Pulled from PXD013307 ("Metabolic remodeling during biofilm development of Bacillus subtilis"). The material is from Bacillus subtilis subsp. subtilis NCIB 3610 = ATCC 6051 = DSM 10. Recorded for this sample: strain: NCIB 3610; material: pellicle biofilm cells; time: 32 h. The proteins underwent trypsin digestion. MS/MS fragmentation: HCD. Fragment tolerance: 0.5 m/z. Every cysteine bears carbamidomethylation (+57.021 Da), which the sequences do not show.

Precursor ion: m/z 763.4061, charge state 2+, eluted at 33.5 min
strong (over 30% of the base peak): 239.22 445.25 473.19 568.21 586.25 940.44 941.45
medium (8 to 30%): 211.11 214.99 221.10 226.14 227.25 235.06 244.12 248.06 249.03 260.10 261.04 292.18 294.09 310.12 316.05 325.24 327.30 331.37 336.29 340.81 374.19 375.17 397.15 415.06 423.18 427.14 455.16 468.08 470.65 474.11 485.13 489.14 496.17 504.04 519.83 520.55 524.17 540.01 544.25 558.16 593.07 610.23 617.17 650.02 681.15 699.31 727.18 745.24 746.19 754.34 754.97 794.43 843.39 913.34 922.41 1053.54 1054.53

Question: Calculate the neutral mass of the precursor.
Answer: In daltons, 1524.798, from (m/z − 1.00728) × 2.

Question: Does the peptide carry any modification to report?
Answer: Negative.

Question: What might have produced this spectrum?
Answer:
  HTAYLPPSDVNALK (high)

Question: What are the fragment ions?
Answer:
a2: 211.11
b2-H2O: 221.10
b2: 239.22
y2: 260.10
b3-H2O: 292.18
b3: 310.12
y4: 445.25
b4-H2O: 455.16
b4: 473.19
b4 isotope: 474.11
y5: 544.25
b5-H2O: 568.21
b5: 586.25
precursor-H2O++: 754.34
y8: 843.39
y9: 940.44
y9 isotope: 941.45
y10: 1053.54
y10 isotope: 1054.53